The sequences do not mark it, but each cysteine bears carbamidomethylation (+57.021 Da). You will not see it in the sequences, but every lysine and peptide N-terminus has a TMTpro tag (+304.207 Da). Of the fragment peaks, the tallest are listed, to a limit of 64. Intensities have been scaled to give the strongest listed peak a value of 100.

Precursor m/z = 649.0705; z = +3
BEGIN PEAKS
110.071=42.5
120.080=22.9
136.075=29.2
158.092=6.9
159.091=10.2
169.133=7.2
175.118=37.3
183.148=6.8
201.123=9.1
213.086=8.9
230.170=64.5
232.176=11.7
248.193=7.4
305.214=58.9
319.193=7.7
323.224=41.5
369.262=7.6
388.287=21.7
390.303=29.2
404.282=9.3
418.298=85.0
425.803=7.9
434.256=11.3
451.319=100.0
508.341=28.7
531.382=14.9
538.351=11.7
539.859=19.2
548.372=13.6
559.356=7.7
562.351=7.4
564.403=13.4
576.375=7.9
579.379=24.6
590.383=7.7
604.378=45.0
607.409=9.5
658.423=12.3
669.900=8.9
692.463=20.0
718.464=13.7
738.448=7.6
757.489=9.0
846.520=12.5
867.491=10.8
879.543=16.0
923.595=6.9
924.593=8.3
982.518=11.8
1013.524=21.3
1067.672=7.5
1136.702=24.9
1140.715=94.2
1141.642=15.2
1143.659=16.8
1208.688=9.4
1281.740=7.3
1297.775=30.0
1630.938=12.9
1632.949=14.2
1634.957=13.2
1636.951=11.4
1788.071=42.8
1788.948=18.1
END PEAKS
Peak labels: cleaved tag (305.214) | b1^2 (369.262) | b2^2 (425.803) | y1 (451.319) | y2 (508.341) | b4^2 (539.859) | y3-17 (590.383) | b5^2 (604.378) | y3 (607.409) | b6^2 (669.900) | y4 (738.448) | y5 (867.491) | y6 (982.518) | y8 (1208.688)
Putative peptide: KLIDEMVGK
Estimated probability: 99%
PTMs: only the fixed ones | Elemental formula: C69[13C]21H156N14[15N]6O23S | Calculated mass: 1944.1900 Da | Error: -0.1 ppm | Intensity explained: 25% | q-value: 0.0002 | Organism: Mus musculus | Order taken from the database: none

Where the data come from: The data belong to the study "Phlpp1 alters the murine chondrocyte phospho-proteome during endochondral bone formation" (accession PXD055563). In terms of species, the sample is from Mus musculus. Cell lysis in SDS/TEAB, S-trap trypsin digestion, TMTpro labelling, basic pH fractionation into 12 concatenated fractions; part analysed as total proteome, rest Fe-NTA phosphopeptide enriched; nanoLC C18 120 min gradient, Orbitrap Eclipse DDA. The enzyme used for digestion was trypsin.